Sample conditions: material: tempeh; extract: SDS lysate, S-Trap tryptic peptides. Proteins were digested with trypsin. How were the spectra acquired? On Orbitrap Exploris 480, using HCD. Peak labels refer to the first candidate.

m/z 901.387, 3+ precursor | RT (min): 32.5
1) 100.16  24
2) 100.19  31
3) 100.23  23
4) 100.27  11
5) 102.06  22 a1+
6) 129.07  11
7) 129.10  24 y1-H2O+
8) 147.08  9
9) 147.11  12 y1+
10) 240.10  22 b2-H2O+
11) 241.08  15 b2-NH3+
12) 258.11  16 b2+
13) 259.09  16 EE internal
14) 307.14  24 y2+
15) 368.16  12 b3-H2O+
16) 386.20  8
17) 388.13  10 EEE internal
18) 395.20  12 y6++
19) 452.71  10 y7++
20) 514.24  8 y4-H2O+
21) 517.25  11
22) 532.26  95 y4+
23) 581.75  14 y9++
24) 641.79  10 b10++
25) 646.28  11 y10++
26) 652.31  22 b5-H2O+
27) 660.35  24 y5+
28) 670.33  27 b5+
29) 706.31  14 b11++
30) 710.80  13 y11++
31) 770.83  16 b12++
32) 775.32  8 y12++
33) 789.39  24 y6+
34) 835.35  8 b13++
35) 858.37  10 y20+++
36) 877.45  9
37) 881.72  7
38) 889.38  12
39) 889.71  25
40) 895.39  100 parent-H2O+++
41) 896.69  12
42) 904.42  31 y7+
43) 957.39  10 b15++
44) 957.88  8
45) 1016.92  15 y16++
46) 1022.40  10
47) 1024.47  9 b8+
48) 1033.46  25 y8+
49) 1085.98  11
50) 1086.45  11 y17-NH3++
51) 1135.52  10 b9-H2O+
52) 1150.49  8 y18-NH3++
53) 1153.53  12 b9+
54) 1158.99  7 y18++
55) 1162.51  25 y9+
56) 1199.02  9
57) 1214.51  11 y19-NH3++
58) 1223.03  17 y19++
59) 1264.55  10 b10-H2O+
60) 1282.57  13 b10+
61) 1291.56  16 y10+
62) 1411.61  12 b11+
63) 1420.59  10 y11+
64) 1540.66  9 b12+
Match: EQQQRPQEEEEEEEDEKPQC[+57.0215]K
Certainty: high
Competing matches: n/a
Chemical formula: C107H168N32O48S
Monoisotopic mass: 2701.1409 Da
Specificity: one end was not made by the enzyme
Order not shown by the fragments: Q4-R5, P6-E8, P18-Q19